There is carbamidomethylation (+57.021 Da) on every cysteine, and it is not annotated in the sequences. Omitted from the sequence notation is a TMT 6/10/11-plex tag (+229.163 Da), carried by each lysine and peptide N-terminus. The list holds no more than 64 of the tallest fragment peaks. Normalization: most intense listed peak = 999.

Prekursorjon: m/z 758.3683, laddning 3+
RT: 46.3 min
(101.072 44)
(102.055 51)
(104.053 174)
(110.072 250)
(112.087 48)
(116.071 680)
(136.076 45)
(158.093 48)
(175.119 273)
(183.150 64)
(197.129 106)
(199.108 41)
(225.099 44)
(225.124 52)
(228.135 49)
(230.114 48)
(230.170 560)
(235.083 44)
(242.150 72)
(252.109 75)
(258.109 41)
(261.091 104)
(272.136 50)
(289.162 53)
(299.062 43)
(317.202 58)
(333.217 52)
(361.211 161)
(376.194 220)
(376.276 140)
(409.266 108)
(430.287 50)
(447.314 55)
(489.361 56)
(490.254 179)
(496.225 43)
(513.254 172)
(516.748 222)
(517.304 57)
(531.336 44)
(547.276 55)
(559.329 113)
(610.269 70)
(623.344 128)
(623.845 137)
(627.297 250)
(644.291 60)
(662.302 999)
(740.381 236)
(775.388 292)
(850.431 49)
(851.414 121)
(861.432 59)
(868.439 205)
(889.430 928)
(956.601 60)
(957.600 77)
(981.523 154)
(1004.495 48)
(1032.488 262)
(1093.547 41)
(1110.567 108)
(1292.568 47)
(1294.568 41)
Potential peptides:
1. MEGDLNE(me)MEIQLNHSNR, 90%
PTMs: methylation on E7; Monoisotopic mass: 2272.0779 Da; Precursor error: +2.3 ppm; Share of listed intensity explained: 74%; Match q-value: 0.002
Assigned peaks:
y1	175.119
y2	289.162
y3	376.194
y4	513.254
y5	627.297
y6	740.381
y7	868.439
y8	981.523
y9	1110.567
b1	361.211
b2	490.254
b3	547.276
b4	662.302
b5	775.388
b6	889.430
b7	1032.488
b9	1292.568
y1-NH3	158.093
y2-NH3	272.136
y4-NH3	496.225
y5-NH3	610.269
y7-H2O	850.431
y7-NH3	851.414
y9-NH3	1093.547
b4-H2O	644.291
a1	333.217
a6	861.432
a7	1004.495
int. HS	225.099
int. LN	228.135
int. NE(me)-CO	230.114
int. IQ	242.150
int. NH	252.109
int. NE(me)	258.109
int. ME	261.091
immonium Q	101.072
immonium E	102.055
immonium M	104.053
immonium H	110.072
immonium R-NH3	112.087
tag ion	230.170

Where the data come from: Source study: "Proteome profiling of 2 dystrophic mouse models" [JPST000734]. The biological material was derived from Mus musculus. Proteins were subjected to digestion with trypsin. These are HCD spectra acquired on Q Exactive.